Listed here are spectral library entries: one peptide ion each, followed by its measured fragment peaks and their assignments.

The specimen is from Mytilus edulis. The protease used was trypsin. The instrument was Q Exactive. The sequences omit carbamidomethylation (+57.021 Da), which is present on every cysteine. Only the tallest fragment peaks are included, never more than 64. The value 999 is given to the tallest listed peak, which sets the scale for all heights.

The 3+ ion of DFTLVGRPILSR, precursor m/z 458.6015
m/z:120.080; rel:999; assignment:F immonium,
m/z:235.107; rel:833; assignment:a(2),
m/z:556.349; rel:747; assignment:y(10)++,
m/z:449.284; rel:503; assignment:y(8)++,
m/z:505.825; rel:436; assignment:y(9)++,
m/z:187.143; rel:287; assignment:internal TL-CO,
m/z:585.372; rel:281; assignment:y(5),
m/z:399.749; rel:224; assignment:y(7)++,
m/z:175.119; rel:206; assignment:y(1),
m/z:129.102; rel:187,
m/z:104.053; rel:179,
m/z:251.120; rel:160,
m/z:781.464; rel:144; assignment:y(7)-NH3,
m/z:110.071; rel:130,
m/z:880.528; rel:127; assignment:y(8)-NH3,
m/z:215.139; rel:127; assignment:internal TL,
m/z:263.102; rel:122; assignment:b(2),
m/z:253.116; rel:120,
m/z:101.071; rel:117,
m/z:635.394; rel:115,
m/z:130.065; rel:114,
m/z:147.112; rel:113,
m/z:636.405; rel:111,
m/z:175.085; rel:110,
m/z:206.098; rel:107,
m/z:783.460; rel:101,
m/z:159.091; rel:95,
m/z:106.048; rel:90,
m/z:634.388; rel:89,
m/z:346.138; rel:89; assignment:b(3)-H2O,
m/z:389.218; rel:87,
m/z:782.458; rel:86,
m/z:488.321; rel:86; assignment:y(4),
m/z:130.086; rel:84,
m/z:156.076; rel:80,
m/z:690.357; rel:77,
m/z:357.213; rel:77,
m/z:246.180; rel:76,
m/z:132.080; rel:73,
m/z:103.054; rel:71,
m/z:158.092; rel:71; assignment:y(1)-NH3,
m/z:217.097; rel:69,
m/z:159.076; rel:59,
m/z:261.158; rel:58,
m/z:190.085; rel:56,
m/z:547.348; rel:44; assignment:y(10)-H2O++,
m/z:827.423; rel:41,
m/z:208.095; rel:37,
m/z:375.236; rel:36; assignment:y(3),
m/z:358.210; rel:35; assignment:y(3)-NH3,
m/z:267.148; rel:34,
m/z:296.147; rel:34,
m/z:431.230; rel:33,
m/z:625.870; rel:33,
m/z:199.180; rel:32,
m/z:242.148; rel:32,
m/z:112.087; rel:32; assignment:R-NH3 immonium,
m/z:534.336; rel:32,
m/z:183.148; rel:32,
m/z:255.143; rel:32,
m/z:233.164; rel:30,
m/z:364.151; rel:30; assignment:b(3),
m/z:136.075; rel:30,
m/z:313.196; rel:30; assignment:internal VGR
Match probability: 99%